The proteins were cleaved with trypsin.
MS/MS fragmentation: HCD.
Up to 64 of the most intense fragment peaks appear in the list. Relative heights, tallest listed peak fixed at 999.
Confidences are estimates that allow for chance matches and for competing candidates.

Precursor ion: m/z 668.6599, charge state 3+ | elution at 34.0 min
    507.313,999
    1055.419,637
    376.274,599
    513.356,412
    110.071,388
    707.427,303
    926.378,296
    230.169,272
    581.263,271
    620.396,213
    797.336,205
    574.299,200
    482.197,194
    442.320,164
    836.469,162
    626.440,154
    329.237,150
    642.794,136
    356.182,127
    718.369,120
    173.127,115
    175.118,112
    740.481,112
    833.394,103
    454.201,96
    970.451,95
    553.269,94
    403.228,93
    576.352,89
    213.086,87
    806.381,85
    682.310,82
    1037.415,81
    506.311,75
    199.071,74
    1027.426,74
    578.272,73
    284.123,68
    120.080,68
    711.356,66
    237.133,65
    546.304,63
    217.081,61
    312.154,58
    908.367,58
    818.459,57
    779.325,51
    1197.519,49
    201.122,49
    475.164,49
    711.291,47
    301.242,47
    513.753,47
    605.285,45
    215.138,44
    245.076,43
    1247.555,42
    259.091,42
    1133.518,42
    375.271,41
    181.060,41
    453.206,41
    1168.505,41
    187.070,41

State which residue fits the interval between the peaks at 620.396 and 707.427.
The separation is 87.031, consistent with serine (S) at residue mass 87.032.

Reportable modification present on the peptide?
Yes, as follows: a TMT 6/10/11-plex tag on K16.

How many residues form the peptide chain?
16 residues in total.

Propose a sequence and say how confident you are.
ASGEHVTDEEIESLMK[TMT6plex] (99%)

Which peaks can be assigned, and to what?
376.274 y1; 507.313 y2; 620.396 y3; 707.427 y4; 836.469 y5; 482.197 b5; 581.263 b6; 682.310 b7; 797.336 b8; 926.378 b9; 1055.419 b10; 1168.505 b11; 818.459 y5-H2O; 779.325 b8-H2O; 908.367 b9-H2O; 1037.415 b10-H2O; 454.201 a5; 553.269 a6; 1027.426 a10; 173.127 internal VT-CO; 187.070 internal GE; 199.071 internal TD-H2O; 201.122 internal VT; 217.081 internal TD; 237.133 internal HV; 245.076 internal DE; 259.091 internal EE; 453.206 internal HVTD; 475.164 internal TDEE; 110.071 H immonium; 230.169 tag ion

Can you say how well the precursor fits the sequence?
Referenced to the computed m/z of 668.6646, the error is -7.1 ppm.